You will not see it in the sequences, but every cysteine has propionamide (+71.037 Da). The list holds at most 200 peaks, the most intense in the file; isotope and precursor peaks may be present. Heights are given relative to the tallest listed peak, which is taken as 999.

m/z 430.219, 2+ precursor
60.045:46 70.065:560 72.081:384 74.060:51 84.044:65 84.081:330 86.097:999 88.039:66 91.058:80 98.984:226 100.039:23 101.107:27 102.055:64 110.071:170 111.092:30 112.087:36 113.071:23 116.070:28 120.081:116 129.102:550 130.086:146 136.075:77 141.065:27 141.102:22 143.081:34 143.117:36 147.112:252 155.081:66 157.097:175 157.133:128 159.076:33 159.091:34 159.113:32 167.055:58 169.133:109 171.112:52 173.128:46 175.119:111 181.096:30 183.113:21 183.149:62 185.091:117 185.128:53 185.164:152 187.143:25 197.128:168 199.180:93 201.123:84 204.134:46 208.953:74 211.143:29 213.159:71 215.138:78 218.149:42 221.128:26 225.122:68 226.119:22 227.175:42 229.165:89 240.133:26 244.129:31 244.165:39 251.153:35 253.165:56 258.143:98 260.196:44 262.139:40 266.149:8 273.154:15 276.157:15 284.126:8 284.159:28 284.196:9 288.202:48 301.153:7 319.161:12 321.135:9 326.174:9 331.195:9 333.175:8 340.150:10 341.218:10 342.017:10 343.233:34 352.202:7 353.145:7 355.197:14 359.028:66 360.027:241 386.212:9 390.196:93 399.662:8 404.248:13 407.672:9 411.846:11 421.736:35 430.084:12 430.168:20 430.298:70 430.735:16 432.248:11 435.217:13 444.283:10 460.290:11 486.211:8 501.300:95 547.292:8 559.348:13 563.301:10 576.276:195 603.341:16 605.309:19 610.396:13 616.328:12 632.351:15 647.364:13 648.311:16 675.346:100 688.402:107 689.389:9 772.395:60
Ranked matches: {"SPVWGADK": "secure"}
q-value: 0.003
From protein: Core histone macro-H2A.1 (MACROH2A1, O75367)
Position in protein: 275-282
Observed mass: 858.423 Da
What each peak is: y(1) (147.112) | y(2) (262.139) | y(3) (333.175) | y(4) (390.196) | y(5) (576.276) | y(6) (675.346) | y(7) (772.395) | b(2) (185.091) | b(3) (284.159) | y(1)-H2O (129.102) | y(1)-NH3 (130.086) | y(2)-H2O (244.129) | b(3)-H2O (266.149) | a(1) (60.045) | a(2) (157.097) | internal WGAD (430.168) | imm P (70.065) | imm V (72.081) | imm K-NH3 (84.081) | imm D (88.039) | imm K (101.107) | imm W (159.091)

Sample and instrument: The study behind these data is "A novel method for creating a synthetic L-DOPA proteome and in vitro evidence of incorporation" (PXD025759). Organism: Homo sapiens. Conditions of this sample: strain: SH-SY5Y; material: cell lysate tryptic digest (pooled, untreated cells); treatment: tyrosinase conversion; dose: tyrosinase:peptide 1:1. Enzyme used for proteolysis: trypsin. The experiment used Q Exactive as its mass spectrometer.